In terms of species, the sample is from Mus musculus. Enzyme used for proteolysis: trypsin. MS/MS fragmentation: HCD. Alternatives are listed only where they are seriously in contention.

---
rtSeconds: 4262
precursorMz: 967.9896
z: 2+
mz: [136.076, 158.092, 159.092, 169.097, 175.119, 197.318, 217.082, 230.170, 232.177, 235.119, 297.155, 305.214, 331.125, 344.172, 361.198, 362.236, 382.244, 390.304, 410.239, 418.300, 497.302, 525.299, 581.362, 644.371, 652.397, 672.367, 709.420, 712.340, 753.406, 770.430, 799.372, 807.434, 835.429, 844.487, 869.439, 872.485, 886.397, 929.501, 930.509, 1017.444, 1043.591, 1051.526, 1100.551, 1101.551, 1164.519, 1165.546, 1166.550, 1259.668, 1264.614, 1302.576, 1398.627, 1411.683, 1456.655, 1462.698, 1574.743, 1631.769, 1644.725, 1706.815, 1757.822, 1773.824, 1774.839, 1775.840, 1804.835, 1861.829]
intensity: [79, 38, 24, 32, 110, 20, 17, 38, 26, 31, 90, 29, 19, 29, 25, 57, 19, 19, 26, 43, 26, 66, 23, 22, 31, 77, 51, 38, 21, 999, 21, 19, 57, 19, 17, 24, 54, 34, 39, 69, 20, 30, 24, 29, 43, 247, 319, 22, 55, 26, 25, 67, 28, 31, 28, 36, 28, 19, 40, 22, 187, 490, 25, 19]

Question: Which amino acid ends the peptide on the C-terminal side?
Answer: Arginine (R).

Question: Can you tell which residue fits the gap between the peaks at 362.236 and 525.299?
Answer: Delta = 163.063; match: tyrosine (Y) (residue mass 163.063).

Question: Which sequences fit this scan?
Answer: [TMTpro]-GYFYSQDPAQIWR
Est. probability: 0.99

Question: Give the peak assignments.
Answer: y6 770.430, b7 isotope 1166.550, b7 1165.546, y1 175.119, internal-PAQ 297.155, imm(Y) 136.076, b3 672.367, b2 525.299, b4 835.429, b1 362.236, y1-NH3 158.092, internal-PA 169.097, intact tag 305.214, y9 isotope 1101.551, y2-NH3 344.172, a2 497.302, internal-PAQI 410.239, y2 361.198, y9 1100.551, imm(W) 159.092, a3 644.371, y6-NH3 753.406, a4 807.434, internal-SQD 331.125